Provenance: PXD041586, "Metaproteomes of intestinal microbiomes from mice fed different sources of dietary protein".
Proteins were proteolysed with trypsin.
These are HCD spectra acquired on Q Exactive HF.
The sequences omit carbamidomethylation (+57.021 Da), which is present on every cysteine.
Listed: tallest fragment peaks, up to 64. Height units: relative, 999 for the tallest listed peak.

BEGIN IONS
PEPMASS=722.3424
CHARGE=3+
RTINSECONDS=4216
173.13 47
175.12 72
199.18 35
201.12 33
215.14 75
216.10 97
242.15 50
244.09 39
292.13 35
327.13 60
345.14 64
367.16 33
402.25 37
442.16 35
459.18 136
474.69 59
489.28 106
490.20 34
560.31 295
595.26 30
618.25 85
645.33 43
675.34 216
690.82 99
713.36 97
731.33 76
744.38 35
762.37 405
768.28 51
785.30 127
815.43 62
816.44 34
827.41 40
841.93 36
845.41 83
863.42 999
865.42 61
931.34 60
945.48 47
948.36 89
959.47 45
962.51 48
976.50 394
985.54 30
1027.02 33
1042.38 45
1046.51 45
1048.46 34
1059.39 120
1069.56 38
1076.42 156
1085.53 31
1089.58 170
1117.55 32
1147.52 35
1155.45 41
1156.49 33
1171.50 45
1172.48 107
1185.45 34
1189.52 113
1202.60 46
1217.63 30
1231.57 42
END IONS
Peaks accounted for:
ion	m/z
y1	175.12
internal IT	215.14
b2	216.10
internal QL	242.15
internal NE	244.09
internal YQ	292.13
b3-H2O	327.13
b3	345.14
y3	402.25
b4-NH3	442.16
b4	459.18
y4	489.28
y5	560.31
internal PDNYQ	618.25
y6	675.34
internal PDNYQL	731.33
y7	762.37
b7-NH3	768.28
b7	785.30
y8-H2O	845.41
y8	863.42
b8-NH3	931.34
b8	948.36
y9-NH3	959.47
y9	976.50
b9-NH3	1059.39
b9	1076.42
y10	1089.58
b10-H2O	1171.50
b10-NH3	1172.48
b10	1189.52
y11	1217.63
ID: TNENPDNYQLITSDASNIR (secure)
Modifications: none
Molecular formula: C89H141N27O36
Monoisotopic mass: 2164.0033 Da
Error: +1.0 ppm
Intensity explained: 76%
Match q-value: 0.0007
Precursor neutral mass: 2164.005 Da
Residues the ladder does not order: T1-N2, P5-N7, N17-I18